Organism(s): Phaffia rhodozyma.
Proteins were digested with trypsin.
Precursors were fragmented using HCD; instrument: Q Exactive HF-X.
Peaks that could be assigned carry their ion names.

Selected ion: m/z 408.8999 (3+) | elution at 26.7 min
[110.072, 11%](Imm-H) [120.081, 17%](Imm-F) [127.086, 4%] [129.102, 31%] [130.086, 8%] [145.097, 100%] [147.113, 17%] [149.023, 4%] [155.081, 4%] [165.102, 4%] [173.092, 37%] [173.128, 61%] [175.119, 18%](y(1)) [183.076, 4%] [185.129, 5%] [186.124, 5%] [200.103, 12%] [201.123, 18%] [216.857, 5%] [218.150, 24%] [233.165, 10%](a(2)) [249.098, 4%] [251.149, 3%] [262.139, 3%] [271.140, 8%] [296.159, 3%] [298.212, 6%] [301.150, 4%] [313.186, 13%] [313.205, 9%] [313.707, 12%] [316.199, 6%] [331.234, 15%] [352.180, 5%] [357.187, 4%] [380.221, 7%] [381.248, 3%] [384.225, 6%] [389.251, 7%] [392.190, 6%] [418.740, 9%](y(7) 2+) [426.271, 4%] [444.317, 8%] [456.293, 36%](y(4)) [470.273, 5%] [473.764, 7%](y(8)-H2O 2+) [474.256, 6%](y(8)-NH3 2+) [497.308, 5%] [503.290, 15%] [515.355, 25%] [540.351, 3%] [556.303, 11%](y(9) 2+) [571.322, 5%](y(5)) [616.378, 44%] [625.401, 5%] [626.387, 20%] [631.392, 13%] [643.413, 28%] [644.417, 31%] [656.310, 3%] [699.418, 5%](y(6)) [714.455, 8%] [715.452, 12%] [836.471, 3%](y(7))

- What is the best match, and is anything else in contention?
  LFQHKDPALR
Confidence: 99%
Apparently also in the isolation window: TAQALLAK [z=2] - y(1) (147.113) | b(2) (173.092) | y(2) (218.150) | b(3) (301.150) | y(3) (331.234) | y(4) (444.317) | y(5) (515.355) | y(6) (643.413) | y(7) (714.455)